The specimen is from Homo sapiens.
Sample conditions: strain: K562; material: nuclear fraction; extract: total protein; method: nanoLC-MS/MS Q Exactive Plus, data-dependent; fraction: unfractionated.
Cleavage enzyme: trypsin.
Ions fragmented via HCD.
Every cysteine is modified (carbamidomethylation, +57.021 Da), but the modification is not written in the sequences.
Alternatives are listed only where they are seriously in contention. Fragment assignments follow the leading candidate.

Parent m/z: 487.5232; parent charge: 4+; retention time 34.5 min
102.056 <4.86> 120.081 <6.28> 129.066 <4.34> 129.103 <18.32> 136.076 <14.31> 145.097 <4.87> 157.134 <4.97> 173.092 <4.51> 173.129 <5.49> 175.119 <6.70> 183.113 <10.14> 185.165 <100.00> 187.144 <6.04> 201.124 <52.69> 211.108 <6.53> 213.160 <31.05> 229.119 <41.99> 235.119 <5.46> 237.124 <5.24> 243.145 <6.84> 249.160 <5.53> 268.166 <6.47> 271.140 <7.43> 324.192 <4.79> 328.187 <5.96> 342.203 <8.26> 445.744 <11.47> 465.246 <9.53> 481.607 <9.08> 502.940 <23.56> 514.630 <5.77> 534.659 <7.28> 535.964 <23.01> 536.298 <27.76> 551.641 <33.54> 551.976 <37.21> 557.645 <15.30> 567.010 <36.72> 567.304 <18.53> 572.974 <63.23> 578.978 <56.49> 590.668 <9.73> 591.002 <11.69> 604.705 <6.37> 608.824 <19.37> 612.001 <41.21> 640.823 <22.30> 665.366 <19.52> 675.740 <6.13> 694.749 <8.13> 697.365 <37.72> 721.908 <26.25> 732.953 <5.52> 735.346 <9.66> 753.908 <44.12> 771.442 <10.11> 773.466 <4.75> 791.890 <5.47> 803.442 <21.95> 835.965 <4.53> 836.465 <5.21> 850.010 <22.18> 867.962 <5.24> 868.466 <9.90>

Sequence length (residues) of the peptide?
A total of 16 residues.

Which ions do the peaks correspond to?
102.06 immonium E
175.12 y1
185.17 a2
201.12 internal-VE-CO
211.11 internal-VE-H2O
213.16 b2
229.12 internal-VE
243.15 internal-NK
324.19 b3-H2O
328.19 internal-VEV
342.20 b3
445.74 y7²⁺
465.25 y11³⁺
502.94 y12³⁺
535.96 y13³⁺
536.30 y13³⁺ 13C
567.30 y9²⁺
578.98 y14³⁺
608.82 y10-CH4SO²⁺
612.00 y15³⁺
640.82 y10²⁺
665.37 y11-CH4SO²⁺
697.37 y11²⁺
721.91 y12-CH4SO²⁺
753.91 y12²⁺
771.44 y13-CH4SO²⁺
803.44 y13²⁺
835.97 y14-CH4SO²⁺
836.47 y14-CH4SO²⁺ 13C
867.96 y14²⁺
868.47 y14²⁺ 13C

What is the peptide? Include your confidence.
IVEVLLM[Oxidation]KDRETNKSR
Chance of being right: 99%

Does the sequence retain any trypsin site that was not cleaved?
Missed sites: 3, after K8, R10 and K14.